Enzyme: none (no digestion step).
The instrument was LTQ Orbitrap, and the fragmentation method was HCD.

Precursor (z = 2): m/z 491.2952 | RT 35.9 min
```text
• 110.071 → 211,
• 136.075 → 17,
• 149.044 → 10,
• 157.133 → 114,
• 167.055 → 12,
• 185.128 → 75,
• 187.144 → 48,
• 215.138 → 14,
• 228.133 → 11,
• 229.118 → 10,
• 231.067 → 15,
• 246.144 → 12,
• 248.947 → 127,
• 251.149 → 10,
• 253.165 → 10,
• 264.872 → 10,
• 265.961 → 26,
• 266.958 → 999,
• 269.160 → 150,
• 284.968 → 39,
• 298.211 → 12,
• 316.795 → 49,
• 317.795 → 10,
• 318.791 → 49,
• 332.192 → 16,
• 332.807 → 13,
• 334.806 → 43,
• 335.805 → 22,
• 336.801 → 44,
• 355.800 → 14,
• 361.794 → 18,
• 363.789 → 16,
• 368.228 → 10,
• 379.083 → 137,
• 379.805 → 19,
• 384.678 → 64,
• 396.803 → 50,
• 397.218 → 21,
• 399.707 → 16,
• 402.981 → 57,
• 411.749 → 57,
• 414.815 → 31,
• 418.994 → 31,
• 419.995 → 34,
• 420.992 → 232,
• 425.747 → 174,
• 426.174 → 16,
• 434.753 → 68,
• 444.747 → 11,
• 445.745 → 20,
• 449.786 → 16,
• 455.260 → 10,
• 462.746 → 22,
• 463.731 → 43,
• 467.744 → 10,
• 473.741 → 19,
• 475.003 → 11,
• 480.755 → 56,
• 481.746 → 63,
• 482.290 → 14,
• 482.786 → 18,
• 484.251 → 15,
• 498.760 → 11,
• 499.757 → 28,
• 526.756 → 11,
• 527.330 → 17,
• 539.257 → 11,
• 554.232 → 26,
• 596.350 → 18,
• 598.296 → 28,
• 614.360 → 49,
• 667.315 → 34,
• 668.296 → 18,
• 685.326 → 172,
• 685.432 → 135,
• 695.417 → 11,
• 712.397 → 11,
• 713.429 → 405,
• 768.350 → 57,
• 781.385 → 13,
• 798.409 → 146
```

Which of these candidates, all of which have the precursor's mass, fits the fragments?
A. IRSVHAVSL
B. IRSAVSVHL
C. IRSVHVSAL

B (IRSAVSVHL).

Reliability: 99%
Interpreted peaks: y2 269.16 | y3 368.23 | y4 455.26 | y4++ 228.13 | y7 712.40 | y8++ 434.75 | b5 527.33 | b6 614.36 | b7 713.43 | b8++ 425.75 | y2-H2O 251.15 | b2-NH3 253.17 | b6-H2O 596.35 | b7-H2O 695.42 | a7 685.43 | parent-H2O++ 482.29 | parent-NH3++ 482.79 | imm(H) 110.07
Apparently also in the isolation window: ALISNSHQL [z=2] - b2 185.13 | b3 298.21 | y3 397.22 | y4 484.25 | y5 598.30 | y6 685.33 | y7 798.41